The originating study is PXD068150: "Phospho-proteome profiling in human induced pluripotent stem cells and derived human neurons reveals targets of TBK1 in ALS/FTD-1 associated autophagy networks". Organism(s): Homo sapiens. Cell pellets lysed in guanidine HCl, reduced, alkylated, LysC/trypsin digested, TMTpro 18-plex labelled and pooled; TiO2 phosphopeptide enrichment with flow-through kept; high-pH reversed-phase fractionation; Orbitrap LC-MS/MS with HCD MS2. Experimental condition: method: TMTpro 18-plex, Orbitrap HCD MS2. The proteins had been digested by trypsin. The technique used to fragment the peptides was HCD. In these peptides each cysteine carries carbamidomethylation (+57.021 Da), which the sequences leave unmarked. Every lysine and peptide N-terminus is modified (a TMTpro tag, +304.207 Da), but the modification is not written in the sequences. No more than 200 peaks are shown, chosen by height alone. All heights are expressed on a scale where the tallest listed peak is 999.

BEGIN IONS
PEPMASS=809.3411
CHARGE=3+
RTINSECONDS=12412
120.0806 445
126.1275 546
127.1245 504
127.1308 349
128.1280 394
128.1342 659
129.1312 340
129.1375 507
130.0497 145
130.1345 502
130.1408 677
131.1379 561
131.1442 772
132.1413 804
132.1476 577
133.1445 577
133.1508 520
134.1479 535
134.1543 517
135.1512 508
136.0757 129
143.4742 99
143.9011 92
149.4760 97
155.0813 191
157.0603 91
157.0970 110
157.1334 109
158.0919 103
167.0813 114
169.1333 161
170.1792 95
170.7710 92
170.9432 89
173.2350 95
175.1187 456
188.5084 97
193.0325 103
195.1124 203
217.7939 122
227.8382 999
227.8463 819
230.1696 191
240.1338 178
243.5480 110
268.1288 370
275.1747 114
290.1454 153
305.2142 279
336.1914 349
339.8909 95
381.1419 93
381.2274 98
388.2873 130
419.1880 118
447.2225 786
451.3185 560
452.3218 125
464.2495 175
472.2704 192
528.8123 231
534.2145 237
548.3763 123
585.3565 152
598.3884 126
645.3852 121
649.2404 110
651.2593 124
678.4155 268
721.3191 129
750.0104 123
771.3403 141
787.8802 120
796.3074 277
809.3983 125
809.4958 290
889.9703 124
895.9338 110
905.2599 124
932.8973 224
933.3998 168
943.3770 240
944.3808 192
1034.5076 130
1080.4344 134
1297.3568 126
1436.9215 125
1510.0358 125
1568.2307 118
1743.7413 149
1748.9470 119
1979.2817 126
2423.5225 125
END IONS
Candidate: unassigned